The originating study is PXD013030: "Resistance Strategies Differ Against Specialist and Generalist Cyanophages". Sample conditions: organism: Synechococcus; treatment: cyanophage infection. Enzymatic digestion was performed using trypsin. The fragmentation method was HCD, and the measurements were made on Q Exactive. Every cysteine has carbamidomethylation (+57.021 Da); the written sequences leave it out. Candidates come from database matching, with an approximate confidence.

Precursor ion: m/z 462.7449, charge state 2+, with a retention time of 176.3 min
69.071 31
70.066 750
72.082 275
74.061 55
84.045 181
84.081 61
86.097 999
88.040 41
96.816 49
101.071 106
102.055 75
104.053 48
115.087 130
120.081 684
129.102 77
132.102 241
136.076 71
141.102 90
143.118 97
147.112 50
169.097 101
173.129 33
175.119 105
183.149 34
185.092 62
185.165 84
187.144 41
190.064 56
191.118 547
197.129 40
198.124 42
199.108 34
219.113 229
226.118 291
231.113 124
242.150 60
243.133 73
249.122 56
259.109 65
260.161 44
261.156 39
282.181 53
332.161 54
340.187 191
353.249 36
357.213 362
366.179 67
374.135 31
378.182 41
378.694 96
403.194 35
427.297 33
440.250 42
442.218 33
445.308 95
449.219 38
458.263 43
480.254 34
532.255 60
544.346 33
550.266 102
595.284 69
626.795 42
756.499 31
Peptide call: AFFTTPQL (almost certain, 99%)
PTMs: none
Calculated monoisotopic mass: 923.4753 Da
Error: -0.0 ppm
Explained intensity: 68%
Bond coverage: 6 of 7
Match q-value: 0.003
Explained peaks:
P immonium 70.066
T immonium 74.061
Q-NH3 immonium 84.045
L/I immonium 86.097
Q immonium 101.071
F immonium 120.081
y1 132.102
a2 191.118
internal PQ-CO 198.124
internal TP 199.108
b2 219.113
internal PQ 226.118
internal FT-H2O 231.113
y2-H2O 242.150
y2-NH3 243.133
internal FT 249.122
y2 260.161
y3-NH3 340.187
y3 357.213
b3 366.179
y4-H2O 440.250
b4-H2O 449.219
y4 458.263
b5-H2O 550.266